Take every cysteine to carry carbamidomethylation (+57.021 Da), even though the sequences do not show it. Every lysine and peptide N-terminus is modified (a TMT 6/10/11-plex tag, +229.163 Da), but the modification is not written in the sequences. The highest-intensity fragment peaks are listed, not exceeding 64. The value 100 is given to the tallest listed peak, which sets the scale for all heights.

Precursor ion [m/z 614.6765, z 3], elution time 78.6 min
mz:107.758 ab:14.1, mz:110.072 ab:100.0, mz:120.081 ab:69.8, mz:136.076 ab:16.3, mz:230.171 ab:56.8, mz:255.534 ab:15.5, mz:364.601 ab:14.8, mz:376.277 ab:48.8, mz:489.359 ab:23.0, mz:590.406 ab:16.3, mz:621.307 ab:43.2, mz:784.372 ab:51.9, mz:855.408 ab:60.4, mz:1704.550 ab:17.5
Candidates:
1) FDEYAIFHTIK: 99%
Modifications: only the fixed ones
Elemental formula: C83[13C]8H134N16[15N]2O22
Monoisotopic mass: 1841.0129 Da
Precursor mass error: -2.8 ppm
Cleavages seen: 6 of 10
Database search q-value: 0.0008
Source protein: Lipocalin-type prostaglandin D synthase-like protein (ptgdsb.1, Q8QGV5)
Protein's organism: Danio rerio
Residues whose order the peaks leave open: F1-E3, I6-H8
Labelled peaks: 110.072 (H immonium), 120.081 (F immonium), 136.076 (Y immonium), 230.171 (tag ion), 376.277 (y1+), 489.359 (y2+), 590.406 (y3+), 621.307 (b3+), 784.372 (b4+), 855.408 (b5+)

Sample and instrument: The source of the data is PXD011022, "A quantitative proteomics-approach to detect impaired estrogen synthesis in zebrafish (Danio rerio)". The specimen is from Danio rerio. The sample: material: testis; time: 21 days exposure. Proteins were proteolysed with trypsin. Data were collected on Q Exactive.